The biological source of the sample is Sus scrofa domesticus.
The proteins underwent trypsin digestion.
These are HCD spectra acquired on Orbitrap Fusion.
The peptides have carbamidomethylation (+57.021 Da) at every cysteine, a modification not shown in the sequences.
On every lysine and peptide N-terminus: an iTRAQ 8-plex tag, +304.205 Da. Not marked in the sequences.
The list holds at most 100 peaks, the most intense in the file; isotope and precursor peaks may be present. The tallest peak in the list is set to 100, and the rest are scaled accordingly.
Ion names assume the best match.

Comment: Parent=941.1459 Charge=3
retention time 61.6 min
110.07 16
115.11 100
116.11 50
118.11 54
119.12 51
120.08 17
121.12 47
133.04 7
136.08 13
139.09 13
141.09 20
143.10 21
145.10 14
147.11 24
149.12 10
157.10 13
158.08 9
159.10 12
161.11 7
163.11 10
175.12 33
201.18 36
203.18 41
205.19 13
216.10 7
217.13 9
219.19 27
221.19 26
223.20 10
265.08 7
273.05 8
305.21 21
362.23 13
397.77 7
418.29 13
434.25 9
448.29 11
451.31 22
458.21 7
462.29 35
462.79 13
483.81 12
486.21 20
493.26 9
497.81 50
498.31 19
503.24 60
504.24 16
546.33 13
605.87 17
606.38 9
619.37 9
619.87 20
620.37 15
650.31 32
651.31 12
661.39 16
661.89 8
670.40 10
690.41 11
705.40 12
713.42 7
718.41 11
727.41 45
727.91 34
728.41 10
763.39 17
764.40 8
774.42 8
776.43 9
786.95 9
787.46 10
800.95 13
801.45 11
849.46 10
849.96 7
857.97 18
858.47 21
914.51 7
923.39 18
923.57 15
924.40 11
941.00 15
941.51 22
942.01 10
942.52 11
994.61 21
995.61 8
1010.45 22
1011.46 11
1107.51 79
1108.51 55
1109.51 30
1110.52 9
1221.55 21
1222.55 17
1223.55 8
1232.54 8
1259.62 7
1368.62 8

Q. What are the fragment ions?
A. y1 +R 175.12, y4 +PAC 503.24, y5 +F 650.31, y6 +L 763.39, y8 +SC 1010.45, y9 +P 1107.51, y10 +N 1221.55, y11 +F 1368.62, b1 +G 362.23, b2^2+ +K 397.77, b3 +E 923.57, b3^2+ 462.29, b4 +A 994.61, b4^2+ 497.81, b5^2+ +P 546.33, b6^2+ +F 619.87, b7^2+ +T 670.40, b8^2+ +N 727.41, b9^2+ +F 800.95, b10^2+ +N 857.97, y4-NH3 486.21, b7-H2O^2+ 661.39, b8-H2O^2+ 718.41, b10-NH3^2+ 849.46, internal TN 216.10, internal PSCL 458.21, immonium C(cam) 133.04, reporter ion 115.11, reporter ion 116.11, reporter ion 118.11, reporter ion 119.12, reporter ion 121.12, b3^2+ iso1 462.79, b4^2+ iso1 498.31, y4 iso1 504.24, b6^2+ iso1 620.37, y5 iso1 651.31, b7-H2O^2+ iso1 661.89, b8^2+ iso1 727.91, b8^2+ iso2 728.41, y6 iso1 764.40, b9^2+ iso1 801.45, b10-NH3^2+ iso1 849.96, b10^2+ iso1 858.47, b4 iso1 995.61, y8 iso1 1011.46, y9 iso1 1108.51, y9 iso2 1109.51, y9 iso3 1110.52, y10 iso1 1222.55, y10 iso2 1223.55

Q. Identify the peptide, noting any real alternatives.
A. GKEAPFTNFNPSCLFPACR (confidence 99%)